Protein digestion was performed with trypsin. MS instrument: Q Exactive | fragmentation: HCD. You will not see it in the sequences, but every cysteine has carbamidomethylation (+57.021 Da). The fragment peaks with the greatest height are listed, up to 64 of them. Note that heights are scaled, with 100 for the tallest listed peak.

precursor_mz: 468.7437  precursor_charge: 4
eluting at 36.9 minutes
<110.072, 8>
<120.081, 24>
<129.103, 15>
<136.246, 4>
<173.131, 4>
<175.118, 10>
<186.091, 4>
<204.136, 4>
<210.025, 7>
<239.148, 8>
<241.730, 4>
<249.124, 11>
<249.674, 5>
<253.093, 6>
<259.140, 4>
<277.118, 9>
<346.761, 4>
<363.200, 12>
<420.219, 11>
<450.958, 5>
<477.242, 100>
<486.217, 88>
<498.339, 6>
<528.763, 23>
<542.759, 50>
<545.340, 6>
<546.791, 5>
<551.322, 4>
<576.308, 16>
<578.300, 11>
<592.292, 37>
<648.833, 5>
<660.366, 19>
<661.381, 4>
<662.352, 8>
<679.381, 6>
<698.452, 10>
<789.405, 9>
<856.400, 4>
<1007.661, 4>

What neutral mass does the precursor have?
In daltons, 1870.946, from (m/z − 1.00728) × 4.

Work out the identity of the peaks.
| m/z | ion |
|---|---|
| 175.118 | y1 +R |
| 363.200 | y3 +ST |
| 420.219 | y4 +G |
| 477.242 | y5 +G |
| 576.308 | y6 +V |
| 856.400 | b7 |
| 486.217 | b8²⁺ +D |
| 542.759 | b9²⁺ +I |
| 592.292 | b10²⁺ +V |
| 648.833 | b11²⁺ +L |
| 259.140 | y2-NH3 |
| 253.093 | internal HD |
| 110.072 | imm H |

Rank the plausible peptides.
M(+15.99)DKSQIHDIVLVGGSTR
Est. probability: 90%

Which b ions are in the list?
b7, b8, b9, b10 and b11.